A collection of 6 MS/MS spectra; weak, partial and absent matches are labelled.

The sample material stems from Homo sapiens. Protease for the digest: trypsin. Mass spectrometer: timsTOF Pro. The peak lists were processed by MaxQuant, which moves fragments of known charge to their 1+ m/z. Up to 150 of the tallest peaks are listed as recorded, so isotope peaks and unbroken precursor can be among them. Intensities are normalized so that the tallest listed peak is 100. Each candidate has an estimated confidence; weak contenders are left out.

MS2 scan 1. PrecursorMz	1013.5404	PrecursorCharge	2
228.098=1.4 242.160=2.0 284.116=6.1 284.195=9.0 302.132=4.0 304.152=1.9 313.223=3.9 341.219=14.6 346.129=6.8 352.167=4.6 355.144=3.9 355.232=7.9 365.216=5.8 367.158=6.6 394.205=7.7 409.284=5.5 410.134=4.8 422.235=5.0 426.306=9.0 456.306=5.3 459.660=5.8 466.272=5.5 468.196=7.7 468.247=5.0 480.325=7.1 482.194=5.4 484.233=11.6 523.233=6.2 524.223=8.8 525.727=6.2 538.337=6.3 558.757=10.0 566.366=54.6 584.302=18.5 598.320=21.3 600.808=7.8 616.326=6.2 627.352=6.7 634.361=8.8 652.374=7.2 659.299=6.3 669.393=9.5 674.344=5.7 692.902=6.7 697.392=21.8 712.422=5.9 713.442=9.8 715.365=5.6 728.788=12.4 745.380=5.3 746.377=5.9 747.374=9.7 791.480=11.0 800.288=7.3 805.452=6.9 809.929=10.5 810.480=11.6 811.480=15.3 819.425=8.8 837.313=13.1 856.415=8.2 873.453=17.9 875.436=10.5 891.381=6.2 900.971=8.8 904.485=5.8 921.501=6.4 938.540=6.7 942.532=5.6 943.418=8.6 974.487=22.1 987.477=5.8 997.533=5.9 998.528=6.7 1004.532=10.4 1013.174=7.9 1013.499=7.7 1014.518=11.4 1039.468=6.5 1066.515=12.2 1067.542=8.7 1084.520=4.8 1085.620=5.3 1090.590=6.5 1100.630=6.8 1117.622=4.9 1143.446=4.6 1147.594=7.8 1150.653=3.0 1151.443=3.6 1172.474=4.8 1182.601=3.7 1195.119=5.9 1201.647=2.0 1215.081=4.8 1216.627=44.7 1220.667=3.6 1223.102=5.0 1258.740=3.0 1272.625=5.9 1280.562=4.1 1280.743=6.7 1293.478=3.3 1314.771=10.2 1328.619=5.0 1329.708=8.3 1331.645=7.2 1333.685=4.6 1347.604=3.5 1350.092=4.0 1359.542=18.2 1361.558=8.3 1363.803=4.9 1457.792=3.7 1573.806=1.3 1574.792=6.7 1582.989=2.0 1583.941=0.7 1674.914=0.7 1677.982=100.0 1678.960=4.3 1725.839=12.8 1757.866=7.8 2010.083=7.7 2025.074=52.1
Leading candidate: IIGAVDQIQ(+0.98)LTQAQLEER
Certainty: tentative, 40%
Identified fragments: 674.344 y5, 745.380 y6, 873.453 y7, 974.487 y8, 1216.627 y10, 1329.708 y11, 284.195 b3, 355.232 b4, 697.392 b7, 810.480 b8, 856.415 y7-NH3, 1725.839 y15-NH3, 921.501 b9-H2O, 669.393 a7, 1004.532 p-H2O++

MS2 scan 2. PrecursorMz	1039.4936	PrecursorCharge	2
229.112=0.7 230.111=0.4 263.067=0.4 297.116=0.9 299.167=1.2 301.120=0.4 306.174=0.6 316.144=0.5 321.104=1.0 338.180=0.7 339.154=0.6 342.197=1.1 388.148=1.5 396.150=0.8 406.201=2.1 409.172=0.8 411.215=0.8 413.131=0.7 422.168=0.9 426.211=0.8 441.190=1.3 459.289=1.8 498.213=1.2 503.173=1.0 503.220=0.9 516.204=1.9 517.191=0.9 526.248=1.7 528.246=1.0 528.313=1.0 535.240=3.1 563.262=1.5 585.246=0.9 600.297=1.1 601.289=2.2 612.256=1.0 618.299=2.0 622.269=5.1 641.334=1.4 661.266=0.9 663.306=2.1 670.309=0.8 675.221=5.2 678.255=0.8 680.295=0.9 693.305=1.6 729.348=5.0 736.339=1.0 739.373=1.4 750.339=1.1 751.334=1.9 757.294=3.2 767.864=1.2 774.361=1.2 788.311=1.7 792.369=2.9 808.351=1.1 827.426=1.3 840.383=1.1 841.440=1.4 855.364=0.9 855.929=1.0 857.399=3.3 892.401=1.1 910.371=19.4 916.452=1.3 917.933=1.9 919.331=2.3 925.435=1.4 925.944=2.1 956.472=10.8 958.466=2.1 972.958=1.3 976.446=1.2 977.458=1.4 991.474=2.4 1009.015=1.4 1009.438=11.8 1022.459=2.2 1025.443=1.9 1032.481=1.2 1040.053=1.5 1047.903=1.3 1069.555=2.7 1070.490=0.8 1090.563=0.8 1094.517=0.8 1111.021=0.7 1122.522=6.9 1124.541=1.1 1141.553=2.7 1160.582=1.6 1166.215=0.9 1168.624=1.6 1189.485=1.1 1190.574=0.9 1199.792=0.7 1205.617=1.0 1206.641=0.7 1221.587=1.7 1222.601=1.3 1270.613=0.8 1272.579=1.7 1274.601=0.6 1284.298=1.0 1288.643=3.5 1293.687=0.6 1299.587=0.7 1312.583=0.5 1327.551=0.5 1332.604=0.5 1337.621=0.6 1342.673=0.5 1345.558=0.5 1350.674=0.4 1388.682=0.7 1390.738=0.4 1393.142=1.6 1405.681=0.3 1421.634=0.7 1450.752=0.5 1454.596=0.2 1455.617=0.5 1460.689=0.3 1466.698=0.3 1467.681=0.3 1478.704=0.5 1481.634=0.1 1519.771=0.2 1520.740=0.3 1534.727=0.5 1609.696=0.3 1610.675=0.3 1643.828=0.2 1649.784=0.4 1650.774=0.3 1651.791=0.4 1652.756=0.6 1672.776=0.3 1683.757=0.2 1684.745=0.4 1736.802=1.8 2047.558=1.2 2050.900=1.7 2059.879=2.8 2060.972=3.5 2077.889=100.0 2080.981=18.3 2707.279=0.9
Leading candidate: DILSN(+0.98)GQQVLVC(+57.02)SQEGSSR
Certainty: good, 95%
Molecular formula: C83H140N26O34S | Backbone bonds with an ion: 14 of 18 | Protein's organism: Homo sapiens | Residues the ladder does not order: D1-I2, G16-R19
Identified fragments: 406.201 y4, 535.240 y5, 663.306 y6, 750.339 y7, 910.371 y8, 1009.438 y9, 1122.522 y10, 1221.587 y11, 1534.727 y14, 767.864 y14++, 1649.784 y15, 1736.802 y16, 925.435 y17++, 342.197 b3, 601.289 b6, 729.348 b7, 857.399 b8, 956.472 b9, 1069.555 b10, 1168.624 b11, 1672.776 b15, 1332.604 y12-NH3, 1460.689 y13-NH3, 526.248 b5-H2O, 840.383 b8-NH3, 388.148 internal-SN(+0.98)GQ, 925.944 y17++ isotope, 1222.601 y11 isotope, 1650.774 y15 isotope, 1651.791 y15 2nd isotope

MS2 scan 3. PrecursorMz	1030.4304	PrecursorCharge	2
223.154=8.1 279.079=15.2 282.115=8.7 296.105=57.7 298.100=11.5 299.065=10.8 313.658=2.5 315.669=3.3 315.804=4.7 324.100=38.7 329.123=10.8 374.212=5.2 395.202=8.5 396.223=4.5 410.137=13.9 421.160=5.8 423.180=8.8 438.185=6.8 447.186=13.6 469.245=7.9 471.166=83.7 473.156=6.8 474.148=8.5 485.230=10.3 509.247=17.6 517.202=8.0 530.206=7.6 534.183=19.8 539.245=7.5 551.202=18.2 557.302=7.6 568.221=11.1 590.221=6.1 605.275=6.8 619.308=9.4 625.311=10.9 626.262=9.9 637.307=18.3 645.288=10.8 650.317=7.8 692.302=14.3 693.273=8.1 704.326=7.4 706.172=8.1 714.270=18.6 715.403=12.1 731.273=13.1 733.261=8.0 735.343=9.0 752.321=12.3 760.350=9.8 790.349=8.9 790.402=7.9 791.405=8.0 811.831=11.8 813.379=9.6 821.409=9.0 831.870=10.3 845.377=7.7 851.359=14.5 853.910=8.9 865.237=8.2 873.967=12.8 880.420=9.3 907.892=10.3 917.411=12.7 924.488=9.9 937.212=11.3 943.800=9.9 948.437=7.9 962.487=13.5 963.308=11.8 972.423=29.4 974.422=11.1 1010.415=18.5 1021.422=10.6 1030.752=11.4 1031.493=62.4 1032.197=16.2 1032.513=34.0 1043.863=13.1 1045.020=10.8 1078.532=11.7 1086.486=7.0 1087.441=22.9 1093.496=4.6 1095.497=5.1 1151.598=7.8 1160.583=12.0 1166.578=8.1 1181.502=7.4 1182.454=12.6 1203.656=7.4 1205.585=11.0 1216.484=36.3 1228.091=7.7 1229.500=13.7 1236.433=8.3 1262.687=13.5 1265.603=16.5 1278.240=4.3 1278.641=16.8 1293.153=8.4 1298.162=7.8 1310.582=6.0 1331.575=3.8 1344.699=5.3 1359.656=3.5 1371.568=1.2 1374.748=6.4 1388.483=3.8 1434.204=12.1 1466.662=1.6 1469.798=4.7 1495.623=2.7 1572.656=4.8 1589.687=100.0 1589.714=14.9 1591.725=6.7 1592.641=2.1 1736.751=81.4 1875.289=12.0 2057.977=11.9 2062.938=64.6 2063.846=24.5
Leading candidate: C(+57.02)YFPYLEN(+0.98)GYN(+0.98)QNYGR
Certainty: good, 95%
Molecular formula: C93H122N22O30S | Backbone bonds with an ion: 11 of 15 | Residues the ladder does not order: C1-Y2, G9-Y10, Y14-R16
Identified fragments: 395.202 y3, 509.247 y4, 637.307 y5, 752.321 y6, 972.423 y8, 1087.441 y9, 1216.484 y10, 1589.687 y13, 1736.751 y14, 324.100 b2, 471.166 b3, 568.221 b4, 731.273 b5, 1572.656 y13-NH3, 296.105 a2, 1021.422 p-H2O++

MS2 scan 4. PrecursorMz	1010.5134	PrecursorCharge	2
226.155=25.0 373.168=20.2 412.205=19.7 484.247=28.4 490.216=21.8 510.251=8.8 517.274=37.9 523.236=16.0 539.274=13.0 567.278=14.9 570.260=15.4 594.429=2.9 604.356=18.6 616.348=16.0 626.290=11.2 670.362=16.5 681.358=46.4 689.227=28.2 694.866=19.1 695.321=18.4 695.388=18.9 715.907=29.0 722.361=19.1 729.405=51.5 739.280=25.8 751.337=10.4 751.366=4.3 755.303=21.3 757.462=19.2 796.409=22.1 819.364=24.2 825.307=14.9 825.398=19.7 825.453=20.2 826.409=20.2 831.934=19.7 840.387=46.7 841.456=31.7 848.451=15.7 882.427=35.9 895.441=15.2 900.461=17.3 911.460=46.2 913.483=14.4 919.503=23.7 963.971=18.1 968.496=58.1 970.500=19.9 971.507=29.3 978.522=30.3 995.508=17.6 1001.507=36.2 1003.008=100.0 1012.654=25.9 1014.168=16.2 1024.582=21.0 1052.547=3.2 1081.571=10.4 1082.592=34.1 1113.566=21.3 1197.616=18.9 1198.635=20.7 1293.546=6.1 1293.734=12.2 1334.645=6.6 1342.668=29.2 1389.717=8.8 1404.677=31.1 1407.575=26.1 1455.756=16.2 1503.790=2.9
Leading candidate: none found

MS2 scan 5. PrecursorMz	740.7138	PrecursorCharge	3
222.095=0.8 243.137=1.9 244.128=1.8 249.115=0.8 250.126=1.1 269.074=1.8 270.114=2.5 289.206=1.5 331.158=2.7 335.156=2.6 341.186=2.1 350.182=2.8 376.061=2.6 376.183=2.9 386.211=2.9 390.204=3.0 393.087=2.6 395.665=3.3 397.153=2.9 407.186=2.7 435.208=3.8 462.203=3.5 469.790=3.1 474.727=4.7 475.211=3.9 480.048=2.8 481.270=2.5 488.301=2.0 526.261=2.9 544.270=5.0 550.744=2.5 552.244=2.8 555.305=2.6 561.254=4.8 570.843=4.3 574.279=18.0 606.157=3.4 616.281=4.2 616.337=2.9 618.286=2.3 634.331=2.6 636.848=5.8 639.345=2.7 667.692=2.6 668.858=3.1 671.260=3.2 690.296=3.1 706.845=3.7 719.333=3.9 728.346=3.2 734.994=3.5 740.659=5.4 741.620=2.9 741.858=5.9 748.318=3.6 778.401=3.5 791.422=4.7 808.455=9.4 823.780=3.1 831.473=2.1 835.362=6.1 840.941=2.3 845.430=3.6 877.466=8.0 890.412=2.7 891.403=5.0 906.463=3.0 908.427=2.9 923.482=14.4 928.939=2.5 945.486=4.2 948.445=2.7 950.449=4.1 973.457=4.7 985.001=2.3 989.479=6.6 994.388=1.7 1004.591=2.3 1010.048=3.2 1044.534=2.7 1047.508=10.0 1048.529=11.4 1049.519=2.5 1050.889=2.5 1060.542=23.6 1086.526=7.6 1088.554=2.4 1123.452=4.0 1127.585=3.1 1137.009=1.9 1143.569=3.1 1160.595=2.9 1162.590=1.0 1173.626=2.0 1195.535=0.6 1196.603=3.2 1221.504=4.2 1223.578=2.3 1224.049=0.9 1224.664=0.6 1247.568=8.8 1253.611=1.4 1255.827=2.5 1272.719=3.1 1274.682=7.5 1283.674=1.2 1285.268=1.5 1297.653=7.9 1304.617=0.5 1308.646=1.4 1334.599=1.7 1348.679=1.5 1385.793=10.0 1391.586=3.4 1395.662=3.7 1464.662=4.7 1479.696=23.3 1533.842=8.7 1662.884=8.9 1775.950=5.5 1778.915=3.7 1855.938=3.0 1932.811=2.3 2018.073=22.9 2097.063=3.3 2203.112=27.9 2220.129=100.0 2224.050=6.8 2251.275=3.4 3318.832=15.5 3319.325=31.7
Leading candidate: SDKNNEFIVIHN(+0.98)GIITNYK
Certainty: firm, 98%
Molecular formula: C99H154N26O32 | Backbone bonds with an ion: 9 of 18 | Protein's organism: Homo sapiens | Residues the ladder does not order: S1-D2, N5-F7, G13-K19
Identified fragments: 808.455 y7, 923.482 y8, 1060.542 y9, 1173.626 y10, 636.848 y11++, 1385.793 y12, 1775.950 y15, 945.486 y16++, 2018.073 y17, 331.158 b3, 835.362 b7, 948.445 b8, 474.727 b8++, 1047.508 b9, 1160.595 b10, 1297.653 b11, 706.845 b12++, 407.186 y3-NH3, 791.422 y7-NH3, 906.463 y8-NH3, 671.260 b6-NH3, 1143.569 b10-NH3, 1395.662 b12-NH3, 1778.915 b16-H2O, 2220.129 p, 390.204 internal-EFI

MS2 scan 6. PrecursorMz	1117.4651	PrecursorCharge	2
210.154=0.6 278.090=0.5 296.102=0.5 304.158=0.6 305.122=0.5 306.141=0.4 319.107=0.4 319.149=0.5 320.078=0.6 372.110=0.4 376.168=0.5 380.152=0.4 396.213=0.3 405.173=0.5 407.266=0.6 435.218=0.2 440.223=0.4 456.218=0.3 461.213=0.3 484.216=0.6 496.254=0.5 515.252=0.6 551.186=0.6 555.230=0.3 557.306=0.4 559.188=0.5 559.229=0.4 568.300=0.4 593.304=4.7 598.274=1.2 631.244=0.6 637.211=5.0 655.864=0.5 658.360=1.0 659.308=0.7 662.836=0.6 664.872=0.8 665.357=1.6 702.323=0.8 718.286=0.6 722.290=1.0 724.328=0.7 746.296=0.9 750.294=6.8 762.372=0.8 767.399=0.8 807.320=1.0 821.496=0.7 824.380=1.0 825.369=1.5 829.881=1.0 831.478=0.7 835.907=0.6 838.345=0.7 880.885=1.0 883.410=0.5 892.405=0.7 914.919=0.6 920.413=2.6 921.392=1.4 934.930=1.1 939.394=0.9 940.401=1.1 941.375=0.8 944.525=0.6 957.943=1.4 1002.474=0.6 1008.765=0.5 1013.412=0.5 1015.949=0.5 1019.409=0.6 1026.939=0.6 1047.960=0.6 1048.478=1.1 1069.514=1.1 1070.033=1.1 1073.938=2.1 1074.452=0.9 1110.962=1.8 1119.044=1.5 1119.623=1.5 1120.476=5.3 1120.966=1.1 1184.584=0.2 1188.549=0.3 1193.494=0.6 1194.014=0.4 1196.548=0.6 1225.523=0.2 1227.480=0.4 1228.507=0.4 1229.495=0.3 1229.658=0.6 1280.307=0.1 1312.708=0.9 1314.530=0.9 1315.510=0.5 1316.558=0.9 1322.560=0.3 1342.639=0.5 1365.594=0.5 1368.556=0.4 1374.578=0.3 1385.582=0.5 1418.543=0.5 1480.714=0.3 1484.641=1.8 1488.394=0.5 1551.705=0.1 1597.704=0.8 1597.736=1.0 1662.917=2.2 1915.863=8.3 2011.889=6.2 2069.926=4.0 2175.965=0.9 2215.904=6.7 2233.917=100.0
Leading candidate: C(+119.00)PPGYIGLSC(+57.02)QDC(+57.02)APGYTR
Certainty: tentative, 40%
Identified fragments: 496.254 y4, 593.304 y5, 824.380 y7, 939.394 y8, 1227.480 y10, 1314.530 y11, 1484.641 y13, 1597.704 y14, 880.885 y15++, 957.943 y17++, 2011.889 y18, 320.078 b2, 637.211 b5, 750.294 b6, 807.320 b7, 920.413 b8, 921.392 y8-H2O, 892.405 a8, 2233.917 p